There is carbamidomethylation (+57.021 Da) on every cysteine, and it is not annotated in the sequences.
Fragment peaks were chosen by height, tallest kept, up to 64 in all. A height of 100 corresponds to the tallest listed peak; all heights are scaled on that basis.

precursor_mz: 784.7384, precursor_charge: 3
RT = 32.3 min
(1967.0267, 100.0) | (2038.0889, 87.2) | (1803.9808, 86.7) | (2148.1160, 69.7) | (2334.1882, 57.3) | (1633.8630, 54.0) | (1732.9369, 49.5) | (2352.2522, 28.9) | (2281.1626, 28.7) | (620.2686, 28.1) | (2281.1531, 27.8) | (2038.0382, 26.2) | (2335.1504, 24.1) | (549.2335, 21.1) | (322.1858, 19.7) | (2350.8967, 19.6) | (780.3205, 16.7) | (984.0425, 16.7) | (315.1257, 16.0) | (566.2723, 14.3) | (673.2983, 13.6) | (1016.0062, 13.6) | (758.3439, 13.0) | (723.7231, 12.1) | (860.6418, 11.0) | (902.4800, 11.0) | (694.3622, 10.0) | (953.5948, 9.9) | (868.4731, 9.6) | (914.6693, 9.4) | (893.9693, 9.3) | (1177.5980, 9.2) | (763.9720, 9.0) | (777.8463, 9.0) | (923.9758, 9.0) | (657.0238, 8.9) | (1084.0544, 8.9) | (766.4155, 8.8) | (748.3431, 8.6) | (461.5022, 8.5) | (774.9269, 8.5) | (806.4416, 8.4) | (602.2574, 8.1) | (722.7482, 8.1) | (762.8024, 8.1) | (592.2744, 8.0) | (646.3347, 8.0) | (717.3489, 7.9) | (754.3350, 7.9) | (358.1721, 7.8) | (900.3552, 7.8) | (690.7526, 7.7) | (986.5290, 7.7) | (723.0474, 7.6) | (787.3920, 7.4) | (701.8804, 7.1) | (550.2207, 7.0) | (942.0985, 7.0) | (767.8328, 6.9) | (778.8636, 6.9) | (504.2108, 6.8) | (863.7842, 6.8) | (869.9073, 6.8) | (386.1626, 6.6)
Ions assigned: 315.1257: b3, 322.1858: y2, 358.1721: a4, 386.1626: b4, 549.2335: b5, 592.2744: a6, 602.2574: b6-H2O, 620.2686: b6, 806.4416: y6, 893.9693: y15-NH3^2, 902.4800: y15^2, 1016.0062: b18^2, 1177.5980: y9, 1633.8630: y13, 1732.9369: y14, 1803.9808: y15, 1967.0267: y16, 2038.0889: y17, 2148.1160: y18-H2O, 2281.1531: y19
Proposed peptide: ADQAYAVSQLKQENIKQDFR
How sure: 90%
Modified residues: none
Molecular formula: C102H162N30O34
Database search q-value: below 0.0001
Source protein: Teneurin-like YD-shell domain-containing protein (D1632_10710, A0A3M7LBY0)
Position in protein: 196-215
Organism: Chryseobacterium nematophagum
Measured neutral mass: 2351.193 Da

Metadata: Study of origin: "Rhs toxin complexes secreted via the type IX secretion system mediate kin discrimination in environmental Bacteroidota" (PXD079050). Sample species: Chryseobacterium nematophagum. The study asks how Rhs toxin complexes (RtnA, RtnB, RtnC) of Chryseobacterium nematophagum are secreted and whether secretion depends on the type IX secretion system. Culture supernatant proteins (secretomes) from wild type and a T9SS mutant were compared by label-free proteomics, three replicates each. Sample conditions: material: culture supernatant (secreted proteins); genotype: wild type; time: overnight culture; extract: TCA precipitation. The digestion used trypsin. Note that the instrument was timsTOF HT.